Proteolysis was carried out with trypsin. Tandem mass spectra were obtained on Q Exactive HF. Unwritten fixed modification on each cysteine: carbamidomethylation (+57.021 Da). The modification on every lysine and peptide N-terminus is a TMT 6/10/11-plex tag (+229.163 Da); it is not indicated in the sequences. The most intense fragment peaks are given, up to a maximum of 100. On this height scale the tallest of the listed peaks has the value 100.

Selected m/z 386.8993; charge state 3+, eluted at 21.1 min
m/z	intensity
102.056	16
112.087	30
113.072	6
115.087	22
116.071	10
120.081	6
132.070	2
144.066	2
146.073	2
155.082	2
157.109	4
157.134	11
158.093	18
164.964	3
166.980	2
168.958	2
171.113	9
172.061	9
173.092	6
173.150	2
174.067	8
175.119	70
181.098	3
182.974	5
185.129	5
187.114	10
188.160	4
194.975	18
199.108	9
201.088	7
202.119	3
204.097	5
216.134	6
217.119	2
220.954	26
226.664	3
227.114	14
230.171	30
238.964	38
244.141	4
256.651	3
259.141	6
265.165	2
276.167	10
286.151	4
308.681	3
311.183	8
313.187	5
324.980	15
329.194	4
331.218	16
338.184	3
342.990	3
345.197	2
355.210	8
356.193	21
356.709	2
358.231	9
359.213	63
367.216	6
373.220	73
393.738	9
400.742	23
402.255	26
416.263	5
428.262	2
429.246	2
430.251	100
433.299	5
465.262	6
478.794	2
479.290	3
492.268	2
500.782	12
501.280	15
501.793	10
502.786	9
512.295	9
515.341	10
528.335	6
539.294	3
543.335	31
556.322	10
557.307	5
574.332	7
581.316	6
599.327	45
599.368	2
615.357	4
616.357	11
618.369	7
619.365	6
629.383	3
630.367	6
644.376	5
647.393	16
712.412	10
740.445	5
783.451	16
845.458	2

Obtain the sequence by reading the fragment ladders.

The precursor is at m/z 386.8993, its charge is 3+, and its neutral mass is 1157.676 Da.

y series, read from the C-terminus, starting from water plus a proton (19.018):
y1 175.119: +156.101 = R
y2 276.167: +101.048 = T
y3 373.220: +97.053 = P
y5 616.357: +243.137 = maybe R + S; order not shown
Beyond the last y ion, up to the whole peptide (MH+): 542.33 = residues left unassigned

The b ions, taken from the N-terminus, build up from a proton (1.007):
b1 359.213: +358.206 = E with the terminal +229.16
b2 430.251: +71.038 = A
b3 543.335: +113.084 = L/I
b4 630.367: +87.032 = S

Given the precursor mass, the b ion at 630.367 and the y ion at 373.220 break bonds that are 156.10 apart: R

Calculated mass 1157.672 Da; matched peptide EALSRPTR. Caveat: nothing in these steps tells L from I.

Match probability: 99%
Peak annotations:
* 175.12 = y1
* 276.17 = y2
* 373.22 = y3
* 187.11 = y3^2
* 265.17 = y4^2
* 616.36 = y5
* 308.68 = y5^2
* 400.74 = y7^2
* 359.21 = b1
* 430.25 = b2
* 543.34 = b3
* 630.37 = b4
* 393.74 = b5^2
* 157.11 = y1-H2O
* 158.09 = y1-NH3
* 259.14 = y2-NH3
* 355.21 = y3-H2O
* 356.19 = y3-NH3
* 512.30 = y4-NH3
* 256.65 = y4-NH3^2
* 599.33 = y5-NH3
* 712.41 = y6-NH3
* 356.71 = y6-NH3^2
* 783.45 = y7-NH3
* 331.22 = a1
* 402.26 = a2
* 515.34 = a3
* 157.13 = internal AL-CO
* 171.11 = internal PT-CO
* 181.10 = internal PT-H2O
* 185.13 = internal AL
* 199.11 = internal PT
* 244.14 = internal SR
* 428.26 = internal ALSR
* 102.06 = immonium E
* 112.09 = immonium R-NH3
* 230.17 = cleaved tag